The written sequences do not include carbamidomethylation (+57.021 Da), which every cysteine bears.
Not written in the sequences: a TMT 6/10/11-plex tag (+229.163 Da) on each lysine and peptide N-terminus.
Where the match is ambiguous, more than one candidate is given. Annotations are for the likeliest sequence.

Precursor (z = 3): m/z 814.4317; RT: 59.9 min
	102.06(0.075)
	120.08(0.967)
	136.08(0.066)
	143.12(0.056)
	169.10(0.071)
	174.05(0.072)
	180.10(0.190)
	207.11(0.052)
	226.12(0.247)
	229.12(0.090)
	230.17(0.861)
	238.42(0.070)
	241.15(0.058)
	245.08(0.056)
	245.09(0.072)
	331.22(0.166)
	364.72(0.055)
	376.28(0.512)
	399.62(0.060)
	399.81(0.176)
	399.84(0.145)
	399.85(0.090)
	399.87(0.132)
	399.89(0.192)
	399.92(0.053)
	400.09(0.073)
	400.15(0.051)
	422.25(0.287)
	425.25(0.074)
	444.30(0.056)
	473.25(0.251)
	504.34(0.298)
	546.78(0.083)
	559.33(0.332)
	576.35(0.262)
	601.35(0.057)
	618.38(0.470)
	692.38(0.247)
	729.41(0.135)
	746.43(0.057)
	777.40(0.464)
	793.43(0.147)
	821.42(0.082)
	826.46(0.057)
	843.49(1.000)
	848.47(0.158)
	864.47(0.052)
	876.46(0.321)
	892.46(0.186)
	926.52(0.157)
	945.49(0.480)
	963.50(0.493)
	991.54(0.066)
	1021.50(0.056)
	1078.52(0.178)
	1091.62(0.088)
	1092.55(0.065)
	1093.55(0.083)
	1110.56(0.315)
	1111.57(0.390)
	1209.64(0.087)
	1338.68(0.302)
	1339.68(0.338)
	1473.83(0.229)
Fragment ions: [(376.28, "y1+"), (504.34, "y2+"), (618.38, "y3+"), (746.43, "y4+"), (843.49, "y5+"), (422.25, "y5++"), (331.22, "b1+"), (444.30, "b2+"), (559.33, "b3+"), (777.40, "b4+"), (876.46, "b5+"), (963.50, "b6+"), (1110.56, "b7+"), (1209.64, "b8+"), (1338.68, "b9+"), (601.35, "y3-NH3+"), (729.41, "y4-NH3+"), (826.46, "y5-NH3+"), (945.49, "b6-H2O+"), (1092.55, "b7-H2O+"), (848.47, "a5+"), (226.12, "internal-PQ"), (229.12, "internal-ID"), (245.09, "internal-M[Oxidation]P"), (102.06, "imm. E"), (120.08, "imm. F"), (230.17, "intact tag"), (1093.55, "b7-H2O+ iso1"), (1111.57, "b7+ iso1"), (1339.68, "b9+ iso1")]
Ranking:
  TIDW[Dioxidation]VSFVEIM[Oxidation]PQNQK (high)
Modified residues: dioxidation on W4 and oxidation on M11
Molecular formula: C104[13C]8H175N23[15N]2O33S
Intensity explained: 70%
Residues whose order the peaks leave open: I10-M11

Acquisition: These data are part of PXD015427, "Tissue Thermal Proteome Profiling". The sample originates from Rattus norvegicus. Proteins were cut into peptides with trypsin. Data were collected with HCD fragmentation on Q Exactive.